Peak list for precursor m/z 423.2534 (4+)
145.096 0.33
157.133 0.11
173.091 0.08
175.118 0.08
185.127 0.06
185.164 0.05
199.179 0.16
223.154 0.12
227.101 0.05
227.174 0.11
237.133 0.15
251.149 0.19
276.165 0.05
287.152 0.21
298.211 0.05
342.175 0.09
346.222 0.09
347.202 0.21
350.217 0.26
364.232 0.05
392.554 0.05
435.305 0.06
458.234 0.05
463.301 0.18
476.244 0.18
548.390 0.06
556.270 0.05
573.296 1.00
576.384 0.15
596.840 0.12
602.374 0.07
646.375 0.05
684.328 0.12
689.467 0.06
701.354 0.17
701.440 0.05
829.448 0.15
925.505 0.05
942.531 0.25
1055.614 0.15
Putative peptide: TALLVHLLKQPEATR
Match probability: 99%
Modified residues: none
Elemental formula: C76H132N22O21
Calculated mass: 1688.9937 Da
Error: -5.5 ppm
Bonds covered: 12 of 14
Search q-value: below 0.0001
Residues whose order the peaks leave open: T1-A2
Fragment matches: 175.118 = y1 +R | 276.165 = y2 +T | 347.202 = y3 +A | 476.244 = y4 +E | 573.296 = y5 +P | 287.152 = y5++ | 701.354 = y6 +Q | 829.448 = y7 +K | 942.531 = y8 +L | 1055.614 = y9 +L | 596.840 = y10++ +H | 646.375 = y11++ +V | 173.091 = b2 +TA | 458.234 = y4-H2O | 556.270 = y5-NH3 | 684.328 = y6-NH3 | 342.175 = y6-H2O++ | 925.505 = y8-NH3 | 145.096 = a2 | 157.133 = internal-AL-CO | 185.127 = internal-AL | 199.179 = internal-LL-CO | 223.154 = internal-HL-CO | 227.101 = internal-PE | 227.174 = internal-LL | 237.133 = internal-VH | 251.149 = internal-HL | 298.211 = internal-ALL | 350.217 = internal-LVH | 364.232 = internal-HLL | 463.301 = internal-LLVH

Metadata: Peptides were generated by digestion with trypsin. Mass spectrometer Orbitrap Fusion Lumos, fragmentation HCD.